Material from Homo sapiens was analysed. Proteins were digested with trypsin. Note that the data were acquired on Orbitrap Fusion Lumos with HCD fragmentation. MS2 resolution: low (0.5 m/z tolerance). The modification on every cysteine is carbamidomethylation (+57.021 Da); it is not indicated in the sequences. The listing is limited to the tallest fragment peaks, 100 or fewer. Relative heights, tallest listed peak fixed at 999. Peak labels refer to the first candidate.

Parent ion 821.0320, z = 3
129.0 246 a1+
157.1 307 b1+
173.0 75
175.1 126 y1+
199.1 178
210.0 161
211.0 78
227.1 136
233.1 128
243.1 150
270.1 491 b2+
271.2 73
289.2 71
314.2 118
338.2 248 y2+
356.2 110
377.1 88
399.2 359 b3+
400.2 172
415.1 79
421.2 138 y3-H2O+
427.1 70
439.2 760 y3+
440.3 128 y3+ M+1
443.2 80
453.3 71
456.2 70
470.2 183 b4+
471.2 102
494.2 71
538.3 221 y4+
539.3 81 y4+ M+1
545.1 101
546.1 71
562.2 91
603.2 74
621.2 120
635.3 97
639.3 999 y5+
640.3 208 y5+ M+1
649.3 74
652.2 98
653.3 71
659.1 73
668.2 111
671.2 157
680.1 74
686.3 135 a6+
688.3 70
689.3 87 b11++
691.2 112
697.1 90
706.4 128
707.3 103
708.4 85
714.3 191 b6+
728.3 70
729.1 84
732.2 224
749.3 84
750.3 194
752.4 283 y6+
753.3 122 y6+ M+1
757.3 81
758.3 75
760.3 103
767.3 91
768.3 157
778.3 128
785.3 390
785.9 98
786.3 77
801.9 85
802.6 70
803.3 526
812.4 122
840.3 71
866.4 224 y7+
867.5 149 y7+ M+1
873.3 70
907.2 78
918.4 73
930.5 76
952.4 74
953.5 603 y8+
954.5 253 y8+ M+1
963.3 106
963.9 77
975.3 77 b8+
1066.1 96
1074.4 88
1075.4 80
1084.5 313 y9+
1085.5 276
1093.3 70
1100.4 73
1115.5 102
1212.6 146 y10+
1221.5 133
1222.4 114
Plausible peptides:
* [Carbamyl]-LIEAEDNM[Oxidation]NCQMSNITVTYR, probable
Mods: carbamylation on the N-terminus and oxidation on M8; Chemical formula: C99H161N29O38S3; Calculated monoisotopic mass: 2460.0719 Da; Error: +0.9 ppm; Share of listed intensity explained: 46%; Cleavages seen: 16 of 19; Protein: Small nuclear ribonucleoprotein Sm D3 (SNRPD3, P62318); Location: 32-51; Order not fixed by the main ion series: E5-D6, N7-M8, N9-C10